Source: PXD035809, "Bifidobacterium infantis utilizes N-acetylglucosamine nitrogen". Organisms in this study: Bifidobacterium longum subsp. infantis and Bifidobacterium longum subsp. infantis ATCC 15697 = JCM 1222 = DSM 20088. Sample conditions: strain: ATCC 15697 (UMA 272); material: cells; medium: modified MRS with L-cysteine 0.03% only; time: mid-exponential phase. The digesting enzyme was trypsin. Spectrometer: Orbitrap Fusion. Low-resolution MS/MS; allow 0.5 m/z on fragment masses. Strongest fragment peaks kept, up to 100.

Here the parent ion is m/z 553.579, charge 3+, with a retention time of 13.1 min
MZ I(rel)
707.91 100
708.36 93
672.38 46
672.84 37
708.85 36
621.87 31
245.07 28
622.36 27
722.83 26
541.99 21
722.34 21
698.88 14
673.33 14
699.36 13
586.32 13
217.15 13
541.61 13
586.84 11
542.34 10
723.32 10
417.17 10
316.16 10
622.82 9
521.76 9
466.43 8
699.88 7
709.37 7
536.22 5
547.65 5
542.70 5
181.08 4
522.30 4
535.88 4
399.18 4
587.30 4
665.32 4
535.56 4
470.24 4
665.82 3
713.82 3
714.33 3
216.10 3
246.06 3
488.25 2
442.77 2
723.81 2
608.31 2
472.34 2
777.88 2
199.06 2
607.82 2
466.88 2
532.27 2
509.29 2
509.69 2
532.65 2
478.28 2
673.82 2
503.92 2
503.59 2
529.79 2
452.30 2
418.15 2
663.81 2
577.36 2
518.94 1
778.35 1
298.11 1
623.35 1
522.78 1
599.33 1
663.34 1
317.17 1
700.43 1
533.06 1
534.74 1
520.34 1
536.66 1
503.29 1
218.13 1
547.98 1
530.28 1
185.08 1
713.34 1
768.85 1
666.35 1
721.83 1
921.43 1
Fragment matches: 532.27 y5; 521.76 y10++; 586.32 y11++ +E; 621.87 y12++ +A; 672.38 y13++ +T; 707.91 y14++ +A; 245.07 b2 +DE; 316.16 b3 +A; 417.17 b4 +T; 488.25 b5 +A; 470.24 b5-H2O; 217.15 a2; 418.15 b4 M+1
Best hit: DEATAESASHQQAADK (0.99)
Molecular formula: C65H103N21O30
Calculated mass: 1657.7180 Da
Backbone bonds with an ion: 6 of 15
Source protein: Allergen V5/Tpx-1 family protein (Blon_1259, B7GRB7)
Residues: 175-190
Taxon: Bifidobacterium longum
Measured neutral mass: 1657.715 Da
Stretches of unproven order: D1-E2, S7-Q11, Q12-K16